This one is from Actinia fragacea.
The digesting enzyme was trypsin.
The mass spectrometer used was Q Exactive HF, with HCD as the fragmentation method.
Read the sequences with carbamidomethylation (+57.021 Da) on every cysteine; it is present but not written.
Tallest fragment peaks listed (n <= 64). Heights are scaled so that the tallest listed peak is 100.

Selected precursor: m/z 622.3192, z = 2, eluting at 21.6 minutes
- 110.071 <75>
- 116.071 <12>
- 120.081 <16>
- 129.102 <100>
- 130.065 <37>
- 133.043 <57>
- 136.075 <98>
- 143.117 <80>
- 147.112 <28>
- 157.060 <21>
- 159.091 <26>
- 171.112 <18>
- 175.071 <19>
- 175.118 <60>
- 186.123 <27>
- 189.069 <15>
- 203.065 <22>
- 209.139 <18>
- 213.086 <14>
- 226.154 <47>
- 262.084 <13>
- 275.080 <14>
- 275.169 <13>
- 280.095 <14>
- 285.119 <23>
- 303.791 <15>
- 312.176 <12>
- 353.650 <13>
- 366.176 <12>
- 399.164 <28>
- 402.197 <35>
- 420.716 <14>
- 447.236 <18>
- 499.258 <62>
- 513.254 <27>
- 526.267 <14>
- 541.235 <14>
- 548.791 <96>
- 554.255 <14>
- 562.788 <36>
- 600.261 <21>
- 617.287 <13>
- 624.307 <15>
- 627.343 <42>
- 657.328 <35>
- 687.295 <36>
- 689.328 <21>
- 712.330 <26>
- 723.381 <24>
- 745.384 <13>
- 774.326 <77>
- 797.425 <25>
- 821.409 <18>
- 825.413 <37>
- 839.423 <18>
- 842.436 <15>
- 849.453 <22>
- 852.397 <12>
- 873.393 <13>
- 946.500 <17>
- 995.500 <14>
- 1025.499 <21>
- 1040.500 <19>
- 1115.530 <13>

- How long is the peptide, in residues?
  11 amino acid residues.

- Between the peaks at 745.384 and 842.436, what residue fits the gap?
  Spacing 97.052 -> proline (P), residue mass 97.053.

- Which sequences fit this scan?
  KGSEPKPDWVT, near certain, 99%

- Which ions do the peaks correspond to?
  617.287 → y5
745.384 → y6 +K
842.436 → y7 +P
1115.530 → y10 +GSE
186.123 → b2 +KG
402.197 → b4 +SE
627.343 → b6 +PK
839.423 → b8 +PD
1025.499 → b9 +W
513.254 → b9++
562.788 → b10++ +V
825.413 → y7-NH3
1040.500 → y9-H2O
821.409 → b8-H2O
399.164 → internal PDW
624.307 → internal PKPDW
723.381 → internal PKPDWV
159.091 → imm W

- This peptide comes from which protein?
  RNA-binding protein 25-like isoform X1 (LOC116309075, A0A6P8J6Q8, Actinia tenebrosa), residues 342 to 352.

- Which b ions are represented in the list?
  b2, b4, b6, b8, b9 and b10.

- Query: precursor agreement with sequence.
  Using the theoretical m/z of 622.3195, one obtains an error of -0.5 ppm.